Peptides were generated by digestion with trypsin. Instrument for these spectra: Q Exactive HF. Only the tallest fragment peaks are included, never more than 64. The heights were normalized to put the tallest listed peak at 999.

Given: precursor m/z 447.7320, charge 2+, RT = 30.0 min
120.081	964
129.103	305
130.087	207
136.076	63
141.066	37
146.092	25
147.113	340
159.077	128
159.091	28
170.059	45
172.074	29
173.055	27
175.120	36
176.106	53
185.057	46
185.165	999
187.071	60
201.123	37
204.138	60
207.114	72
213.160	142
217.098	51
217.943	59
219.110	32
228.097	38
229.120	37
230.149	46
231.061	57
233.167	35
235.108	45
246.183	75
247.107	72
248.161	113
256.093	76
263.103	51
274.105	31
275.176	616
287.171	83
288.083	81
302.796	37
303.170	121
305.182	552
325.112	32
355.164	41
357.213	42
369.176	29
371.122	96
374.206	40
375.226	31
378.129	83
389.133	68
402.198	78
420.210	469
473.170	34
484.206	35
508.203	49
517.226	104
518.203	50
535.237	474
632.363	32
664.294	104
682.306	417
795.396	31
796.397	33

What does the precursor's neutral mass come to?
The calculation (m/z − 1.00728) × 2 returns 893.449 Da.

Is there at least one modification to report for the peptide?
Yes, report deamidation on N4.

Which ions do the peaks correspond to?
y1 147.11
y2 248.16
y3 305.18
y4 420.21
y5 535.24
y6 682.31
y7 795.40
b2 213.16
y1-H2O 129.10
y1-NH3 130.09
y2-H2O 230.15
y3-H2O 287.17
y4-H2O 402.20
y5-H2O 517.23
y6-H2O 664.29
a2 185.17
int GT-H2O 141.07
int GT 159.08
int DG 173.06
int N(deam)D 231.06
int FN(deam)-CO 235.11
int DGT-H2O 256.09
int FN(deam) 263.10
int DGT 274.11
int N(deam)DG 288.08
int FN(deam)D 378.13
int N(deam)DGT 389.13
immonium F 120.08

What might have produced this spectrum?
VIFN(deam)DGTK
Estimated confidence: confident, 99%

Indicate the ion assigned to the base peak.
The m/z 185.165 peak is a2, meaning the first 2 residues (VI), charge 1+, minus CO.

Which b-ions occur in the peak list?
b2.